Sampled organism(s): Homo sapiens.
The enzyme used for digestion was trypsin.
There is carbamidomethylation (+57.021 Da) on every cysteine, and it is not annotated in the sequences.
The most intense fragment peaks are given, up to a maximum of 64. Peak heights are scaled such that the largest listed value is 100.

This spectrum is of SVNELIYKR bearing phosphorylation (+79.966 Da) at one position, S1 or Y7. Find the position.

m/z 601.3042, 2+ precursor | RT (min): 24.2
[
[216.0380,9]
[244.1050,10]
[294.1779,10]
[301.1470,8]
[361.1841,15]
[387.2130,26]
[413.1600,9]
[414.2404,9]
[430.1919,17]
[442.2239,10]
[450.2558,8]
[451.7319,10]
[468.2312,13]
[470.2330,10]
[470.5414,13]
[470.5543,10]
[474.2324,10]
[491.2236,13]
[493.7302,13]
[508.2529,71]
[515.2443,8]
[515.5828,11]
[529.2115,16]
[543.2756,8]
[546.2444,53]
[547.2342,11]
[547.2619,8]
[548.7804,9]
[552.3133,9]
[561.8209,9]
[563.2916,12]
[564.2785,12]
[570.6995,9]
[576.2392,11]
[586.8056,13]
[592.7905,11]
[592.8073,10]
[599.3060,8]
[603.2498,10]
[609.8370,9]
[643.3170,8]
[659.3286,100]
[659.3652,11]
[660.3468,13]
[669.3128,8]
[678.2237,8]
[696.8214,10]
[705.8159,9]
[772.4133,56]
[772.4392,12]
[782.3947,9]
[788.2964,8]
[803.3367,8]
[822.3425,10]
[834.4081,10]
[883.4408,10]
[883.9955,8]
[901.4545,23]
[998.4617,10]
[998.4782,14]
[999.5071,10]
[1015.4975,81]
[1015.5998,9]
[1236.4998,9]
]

The site is Y7: SVNELIY[Phospho]KR. The modification must be on Y7, not on S1, to fit y7 2+ at 508.2529, y4 at 659.3286 and y7 at 1015.4975.

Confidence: 0.99
Ion assignments:
y4 659.3286
y7 1015.4975
y7 2+ 508.2529
y5 772.4133
y3 546.2444
y6 901.4545
b4 430.1919
y3-NH3 529.2115
y7-NH3 998.4782
parent-NH3 2+ 592.7905
y6-H2O 2+ 442.2239
y6-H2O 883.4408
y8-H2O 2+ 548.7804
parent-H3PO4 2+ 552.3133
b5 543.2756
b3 301.1470